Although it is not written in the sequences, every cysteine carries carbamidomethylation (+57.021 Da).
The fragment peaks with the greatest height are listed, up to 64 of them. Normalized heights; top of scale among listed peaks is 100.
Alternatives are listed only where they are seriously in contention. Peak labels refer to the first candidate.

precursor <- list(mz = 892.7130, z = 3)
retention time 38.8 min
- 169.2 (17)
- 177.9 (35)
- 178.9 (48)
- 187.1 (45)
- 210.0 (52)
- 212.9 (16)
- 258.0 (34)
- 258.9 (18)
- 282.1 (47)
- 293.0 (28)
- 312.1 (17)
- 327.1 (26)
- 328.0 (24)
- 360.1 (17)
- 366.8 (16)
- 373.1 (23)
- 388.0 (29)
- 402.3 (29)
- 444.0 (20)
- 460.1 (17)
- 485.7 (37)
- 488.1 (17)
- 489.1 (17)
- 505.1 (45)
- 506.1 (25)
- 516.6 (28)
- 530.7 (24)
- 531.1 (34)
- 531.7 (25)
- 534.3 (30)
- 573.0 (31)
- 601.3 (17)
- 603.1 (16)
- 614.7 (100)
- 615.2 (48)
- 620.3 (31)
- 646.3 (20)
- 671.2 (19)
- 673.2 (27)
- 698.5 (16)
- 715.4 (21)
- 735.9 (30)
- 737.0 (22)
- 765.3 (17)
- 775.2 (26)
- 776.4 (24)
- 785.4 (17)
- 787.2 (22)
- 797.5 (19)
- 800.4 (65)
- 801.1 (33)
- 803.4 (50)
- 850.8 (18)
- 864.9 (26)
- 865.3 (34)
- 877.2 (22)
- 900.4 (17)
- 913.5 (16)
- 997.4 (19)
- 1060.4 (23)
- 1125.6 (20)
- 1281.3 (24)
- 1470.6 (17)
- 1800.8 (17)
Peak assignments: 178.9 (y1+), 293.0 (y2+), 366.8 (b7++), 402.3 (b8++), 488.1 (y4-NH3+), 505.1 (y4+), 530.7 (b10++), 603.1 (y5-NH3+), 614.7 (b12++), 620.3 (y5+), 671.2 (b13++), 715.4 (b7-NH3+), 735.9 (b14++), 785.4 (b8-H2O+), 800.4 (b15++), 803.4 (b8+), 865.3 (b16++), 877.2 (y7+), 900.4 (b9+ or b17++), 1060.4 (b10+), 1470.6 (b14+)
Putative peptide: VRPANHGAPCPALEEEAPCDPDNC (0.99)
PTMs: only the fixed ones
Elemental formula: C108H166N34O40S3
Backbone bonds with an ion: 13 of 23
Neutral mass: 2675.117 Da
Order taken from the database: V1-G7, P9-C10, P11-A12, P18-C19, P21-D22

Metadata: The peptides result from digestion with trypsin. Method used for fragmentation: HCD. Low-resolution MS/MS; allow 0.5 m/z on fragment masses.